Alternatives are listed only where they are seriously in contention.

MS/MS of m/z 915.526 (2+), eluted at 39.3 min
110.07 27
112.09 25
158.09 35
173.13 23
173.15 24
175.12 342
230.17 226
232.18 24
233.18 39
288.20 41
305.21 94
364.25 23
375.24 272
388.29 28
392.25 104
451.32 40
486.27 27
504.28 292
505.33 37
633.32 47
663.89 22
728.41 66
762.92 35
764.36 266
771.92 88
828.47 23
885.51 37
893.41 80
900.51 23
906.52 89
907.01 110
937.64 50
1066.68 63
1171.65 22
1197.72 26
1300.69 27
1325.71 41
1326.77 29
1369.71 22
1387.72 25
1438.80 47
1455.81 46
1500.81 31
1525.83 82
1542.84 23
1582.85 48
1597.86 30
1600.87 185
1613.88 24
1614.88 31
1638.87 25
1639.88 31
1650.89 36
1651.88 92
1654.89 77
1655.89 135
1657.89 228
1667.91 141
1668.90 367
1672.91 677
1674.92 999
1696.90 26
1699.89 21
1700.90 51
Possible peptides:
- (tmtpro)-SLK(tmtpro)EMEESIR: 99%
PTMs: a TMTpro tag on the N-terminus and a TMTpro tag on K3 | Elemental formula: C66[13C]14H138N16[15N]4O25S | Intensity explained: 38% | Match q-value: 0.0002 | Protein match: Glucosidase 2 subunit beta (Prkcsh, O08795) | Protein positions: 376-385 | Residues the ladder does not order: none
Explained peaks:
ion	m/z
Imm-R-NH3	112.09
y_1-NH3	158.09
y_1	175.12
y_2	288.20
cleaved tag	305.21
a_1	364.25
y_3	375.24
b_1	392.25
y_4-H2O	486.27
y_4	504.28
b_2	505.33
y_5	633.32
b_6 2+	663.89
b_7 2+	728.41
b_8-H2O 2+	762.92
y_6	764.36
b_8 2+	771.92
b_9 2+	828.47
y_7	893.41
prec-H2O 2+	906.52
prec-NH3 2+	907.01
b_3	937.64
b_4	1066.68
b_5	1197.72
y_8	1325.71
b_6	1326.77
y_9	1438.80
b_7	1455.81
b_8	1542.84

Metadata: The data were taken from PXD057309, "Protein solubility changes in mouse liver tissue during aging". In terms of species, the sample is from Mus musculus. The study examines how protein solubility changes in mouse liver with age, profiling soluble and insoluble (insolubilome) protein fractions. Liver tissue fractions from mice of different ages were TMT 18-plex labelled, pooled and fractionated, so each run holds all conditions. Experimental condition: run type: fraction series; material: liver; fraction: 40. Enzymatic digestion was performed using trypsin. Precursors were fragmented using HCD; instrument: Orbitrap Exploris 480.